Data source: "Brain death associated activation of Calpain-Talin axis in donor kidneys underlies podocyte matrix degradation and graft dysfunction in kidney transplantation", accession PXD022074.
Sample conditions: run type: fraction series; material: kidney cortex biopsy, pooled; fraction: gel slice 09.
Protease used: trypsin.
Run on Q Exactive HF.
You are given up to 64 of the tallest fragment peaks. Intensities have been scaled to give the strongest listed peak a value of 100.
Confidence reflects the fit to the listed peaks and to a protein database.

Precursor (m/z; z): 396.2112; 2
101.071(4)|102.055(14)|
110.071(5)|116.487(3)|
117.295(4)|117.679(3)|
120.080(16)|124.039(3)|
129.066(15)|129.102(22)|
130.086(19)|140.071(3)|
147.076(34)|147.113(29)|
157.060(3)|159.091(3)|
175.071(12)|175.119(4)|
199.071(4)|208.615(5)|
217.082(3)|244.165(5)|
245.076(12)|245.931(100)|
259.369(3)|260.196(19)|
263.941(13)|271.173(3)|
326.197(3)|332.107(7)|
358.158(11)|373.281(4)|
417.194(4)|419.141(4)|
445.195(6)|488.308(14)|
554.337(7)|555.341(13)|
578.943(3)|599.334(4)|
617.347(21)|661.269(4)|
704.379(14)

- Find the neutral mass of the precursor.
  It comes to 790.408 Da, via (m/z − 1.00728) × 2.

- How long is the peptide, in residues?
  7 residues in total.

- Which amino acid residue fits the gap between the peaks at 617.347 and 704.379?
  The residue mass of serine (S) is 87.032, which matches the gap of 87.032.

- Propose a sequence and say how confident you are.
  SSEDIIK
ID confidence: high, 99%

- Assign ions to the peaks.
  102.06	imm E
129.10	y1-H2O
130.09	y1-NH3
147.08	a2
147.11	y1
157.06	b2-H2O
175.07	b2
260.20	y2
332.11	internal SED
358.16	internal EDI
373.28	y3
419.14	b4
445.20	internal SEDI
488.31	y4
599.33	y5-H2O
617.35	y5
704.38	y6

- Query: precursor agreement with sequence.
  The error is +0.8 ppm, given a calculated m/z of 396.2109.

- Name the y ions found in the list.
  y1, y2, y3, y4, y5 and y6.

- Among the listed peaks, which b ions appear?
  b2 and b4.